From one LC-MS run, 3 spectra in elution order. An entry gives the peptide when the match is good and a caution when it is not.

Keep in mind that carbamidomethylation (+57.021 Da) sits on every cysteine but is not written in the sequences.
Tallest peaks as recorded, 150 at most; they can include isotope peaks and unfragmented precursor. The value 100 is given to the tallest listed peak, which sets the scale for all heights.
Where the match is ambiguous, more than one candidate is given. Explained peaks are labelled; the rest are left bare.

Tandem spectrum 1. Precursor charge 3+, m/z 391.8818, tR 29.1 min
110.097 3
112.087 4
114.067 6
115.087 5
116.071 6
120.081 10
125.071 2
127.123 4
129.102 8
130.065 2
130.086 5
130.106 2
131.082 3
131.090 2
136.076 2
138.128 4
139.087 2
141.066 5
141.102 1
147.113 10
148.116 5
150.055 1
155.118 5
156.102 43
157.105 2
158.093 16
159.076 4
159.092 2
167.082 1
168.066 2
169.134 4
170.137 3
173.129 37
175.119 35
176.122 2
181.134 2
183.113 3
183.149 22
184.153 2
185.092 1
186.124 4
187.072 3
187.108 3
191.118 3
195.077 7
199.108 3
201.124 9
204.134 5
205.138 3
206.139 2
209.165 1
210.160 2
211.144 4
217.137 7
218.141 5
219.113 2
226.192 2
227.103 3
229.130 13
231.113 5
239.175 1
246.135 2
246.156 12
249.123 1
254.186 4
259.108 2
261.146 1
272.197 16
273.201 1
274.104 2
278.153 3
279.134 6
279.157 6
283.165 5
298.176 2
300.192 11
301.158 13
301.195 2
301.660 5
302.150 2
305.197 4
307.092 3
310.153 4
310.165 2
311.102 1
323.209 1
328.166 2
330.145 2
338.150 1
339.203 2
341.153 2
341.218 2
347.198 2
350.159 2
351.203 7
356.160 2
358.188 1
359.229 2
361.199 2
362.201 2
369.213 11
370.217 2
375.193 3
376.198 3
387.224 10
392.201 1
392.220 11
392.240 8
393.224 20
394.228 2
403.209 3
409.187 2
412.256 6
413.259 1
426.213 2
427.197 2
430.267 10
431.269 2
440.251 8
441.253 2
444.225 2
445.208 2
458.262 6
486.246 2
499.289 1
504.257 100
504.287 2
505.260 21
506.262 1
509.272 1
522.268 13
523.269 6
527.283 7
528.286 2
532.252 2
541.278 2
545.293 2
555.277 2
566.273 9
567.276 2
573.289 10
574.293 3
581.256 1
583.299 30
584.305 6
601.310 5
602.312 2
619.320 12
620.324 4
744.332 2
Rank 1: unknown

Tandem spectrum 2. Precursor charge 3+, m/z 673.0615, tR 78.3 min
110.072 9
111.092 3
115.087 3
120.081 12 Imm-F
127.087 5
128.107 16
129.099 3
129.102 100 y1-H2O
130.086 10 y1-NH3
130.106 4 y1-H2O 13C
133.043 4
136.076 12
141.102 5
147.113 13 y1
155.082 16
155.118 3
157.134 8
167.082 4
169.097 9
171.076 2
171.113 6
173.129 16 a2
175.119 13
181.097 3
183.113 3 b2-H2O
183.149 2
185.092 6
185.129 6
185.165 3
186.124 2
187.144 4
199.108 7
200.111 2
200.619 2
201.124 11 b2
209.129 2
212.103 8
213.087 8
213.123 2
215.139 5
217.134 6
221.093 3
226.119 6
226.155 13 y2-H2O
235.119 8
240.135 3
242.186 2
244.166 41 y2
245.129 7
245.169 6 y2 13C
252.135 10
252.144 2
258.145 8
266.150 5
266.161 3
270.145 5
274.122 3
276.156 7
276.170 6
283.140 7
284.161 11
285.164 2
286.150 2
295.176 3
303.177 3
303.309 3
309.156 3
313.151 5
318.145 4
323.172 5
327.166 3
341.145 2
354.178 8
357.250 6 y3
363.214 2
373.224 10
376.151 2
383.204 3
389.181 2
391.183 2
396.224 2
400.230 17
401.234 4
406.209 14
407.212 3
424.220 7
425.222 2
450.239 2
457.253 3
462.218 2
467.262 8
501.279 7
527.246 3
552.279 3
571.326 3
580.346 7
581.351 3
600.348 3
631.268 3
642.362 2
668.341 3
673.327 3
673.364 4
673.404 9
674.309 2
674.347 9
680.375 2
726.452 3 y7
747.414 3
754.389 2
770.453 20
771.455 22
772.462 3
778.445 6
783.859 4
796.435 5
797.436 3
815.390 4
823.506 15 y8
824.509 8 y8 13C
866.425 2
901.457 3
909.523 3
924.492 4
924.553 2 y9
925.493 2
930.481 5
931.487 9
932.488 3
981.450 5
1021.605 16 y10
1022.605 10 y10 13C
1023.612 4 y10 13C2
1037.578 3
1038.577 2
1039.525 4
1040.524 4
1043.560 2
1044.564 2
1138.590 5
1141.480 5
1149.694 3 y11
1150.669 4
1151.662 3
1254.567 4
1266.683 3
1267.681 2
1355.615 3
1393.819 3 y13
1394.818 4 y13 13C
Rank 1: VTPGPATPFKPTPGQAILPK (90%)
Precursor error: +10.8 ppm; Share of listed intensity explained: 33%; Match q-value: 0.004

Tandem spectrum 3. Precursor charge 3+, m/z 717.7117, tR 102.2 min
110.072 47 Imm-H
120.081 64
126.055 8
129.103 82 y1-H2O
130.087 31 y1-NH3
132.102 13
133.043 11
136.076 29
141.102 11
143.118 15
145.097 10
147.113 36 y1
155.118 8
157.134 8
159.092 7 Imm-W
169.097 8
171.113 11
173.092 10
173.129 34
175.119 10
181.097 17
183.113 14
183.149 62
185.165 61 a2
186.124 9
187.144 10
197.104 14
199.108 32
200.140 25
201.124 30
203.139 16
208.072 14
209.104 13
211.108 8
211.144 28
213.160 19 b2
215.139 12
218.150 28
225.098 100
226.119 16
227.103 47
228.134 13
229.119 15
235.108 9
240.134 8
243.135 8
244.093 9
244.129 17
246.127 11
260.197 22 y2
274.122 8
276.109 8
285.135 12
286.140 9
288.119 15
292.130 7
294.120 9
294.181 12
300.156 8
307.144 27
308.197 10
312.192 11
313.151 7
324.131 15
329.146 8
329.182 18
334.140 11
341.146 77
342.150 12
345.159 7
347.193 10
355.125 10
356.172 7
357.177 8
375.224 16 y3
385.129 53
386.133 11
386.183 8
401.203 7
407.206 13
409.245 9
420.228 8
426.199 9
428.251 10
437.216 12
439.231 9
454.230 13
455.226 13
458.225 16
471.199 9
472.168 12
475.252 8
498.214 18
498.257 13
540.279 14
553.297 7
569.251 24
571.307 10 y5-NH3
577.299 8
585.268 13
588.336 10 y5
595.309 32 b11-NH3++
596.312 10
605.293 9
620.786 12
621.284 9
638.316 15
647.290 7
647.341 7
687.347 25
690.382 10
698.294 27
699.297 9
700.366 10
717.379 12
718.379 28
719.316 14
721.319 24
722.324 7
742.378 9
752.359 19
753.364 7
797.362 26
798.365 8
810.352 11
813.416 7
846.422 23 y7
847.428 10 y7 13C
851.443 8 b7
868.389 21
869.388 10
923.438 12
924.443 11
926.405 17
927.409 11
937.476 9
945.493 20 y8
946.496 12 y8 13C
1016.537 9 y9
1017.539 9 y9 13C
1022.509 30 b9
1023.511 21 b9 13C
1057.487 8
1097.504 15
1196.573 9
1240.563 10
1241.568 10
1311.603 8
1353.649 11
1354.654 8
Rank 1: VIEVSHWGNIAVEENVDLK (95%)
Precursor error: +5.8 ppm; Share of listed intensity explained: 21%; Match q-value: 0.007

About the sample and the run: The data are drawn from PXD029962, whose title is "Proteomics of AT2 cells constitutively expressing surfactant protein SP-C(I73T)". The sample originates from Mus musculus. Sample details: strain: C57BL/6J; material: isolated lung alveolar type 2 cells; genotype: wild type (WT/CreERT). For digestion, trypsin was used. Fragmentation was carried out by HCD, with Q Exactive HF as the instrument.